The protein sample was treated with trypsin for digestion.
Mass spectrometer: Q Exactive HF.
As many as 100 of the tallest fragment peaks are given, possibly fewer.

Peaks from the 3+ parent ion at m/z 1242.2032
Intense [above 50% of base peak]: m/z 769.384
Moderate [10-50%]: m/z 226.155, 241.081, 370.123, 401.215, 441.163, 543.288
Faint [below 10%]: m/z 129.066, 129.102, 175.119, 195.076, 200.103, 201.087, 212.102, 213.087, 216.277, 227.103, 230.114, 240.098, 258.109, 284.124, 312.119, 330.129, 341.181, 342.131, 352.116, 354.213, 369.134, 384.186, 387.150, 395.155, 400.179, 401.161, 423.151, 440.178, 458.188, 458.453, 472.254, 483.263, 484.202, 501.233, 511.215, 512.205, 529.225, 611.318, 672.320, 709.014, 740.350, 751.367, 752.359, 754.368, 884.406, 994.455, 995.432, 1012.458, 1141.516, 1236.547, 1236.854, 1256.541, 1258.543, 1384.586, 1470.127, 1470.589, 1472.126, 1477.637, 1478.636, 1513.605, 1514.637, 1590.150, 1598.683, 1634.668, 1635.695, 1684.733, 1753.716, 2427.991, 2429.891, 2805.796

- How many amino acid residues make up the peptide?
  32 residues.

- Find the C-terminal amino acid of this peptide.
  The residue is arginine (R).

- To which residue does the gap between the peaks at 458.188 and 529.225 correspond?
  The distance between the peaks is 71.037, which fits the residue mass of alanine (A), 71.037.

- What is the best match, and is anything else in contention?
  QEEAAPKQEQEREQGSEQEEQDEQDPEAAPER (firm, 99%)

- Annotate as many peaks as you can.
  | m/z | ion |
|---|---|
| 175.119 | y1 |
| 201.087 | EA internal |
| 213.087 | DP internal |
| 226.155 | PK internal |
| 227.103 | PE internal |
| 230.114 | a2 |
| 240.098 | b2-H2O |
| 241.081 | b2-NH3 |
| 258.109 | b2 |
| 312.119 | EEA-H2O internal |
| 330.129 | EEA internal |
| 342.131 | DPE internal |
| 354.213 | PKQ internal |
| 369.134 | b3-H2O |
| 370.123 | b3-NH3 |
| 384.186 | y3-NH3 |
| 387.150 | b3 |
| 401.215 | y3 |
| 440.178 | b4-H2O |
| 441.163 | b4-NH3 |
| 458.188 | b4 |
| 472.254 | y4 |
| 501.233 | a5 |
| 511.215 | b5-H2O |
| 512.205 | b5-NH3 |
| 529.225 | b5 |
| 543.288 | y5 |
| 611.318 | PKQEQ internal |
| 672.320 | y6 |
| 751.367 | y7-H2O |
| 752.359 | y7-NH3 |
| 754.368 | b7 |
| 769.384 | y7 |
| 884.406 | y8 |
| 994.455 | b9-NH3 |
| 995.432 | y9-NH3 |
| 1012.458 | y9 |
| 1141.516 | y10 |
| 1236.547 | precursor-NH3^3 |
| 1256.541 | y11 |
| 1384.586 | y12 |
| 1470.127 | b25-NH3^2 |
| 1477.637 | y25-NH3^2 |
| 1478.636 | b25^2 |
| 1598.683 | y27^2 |
| 1753.716 | y15-NH3 |

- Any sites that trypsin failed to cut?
  Yes: after K7 and R12 (2 in all).

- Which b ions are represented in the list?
  b2, b3, b4, b5, b7 and b25.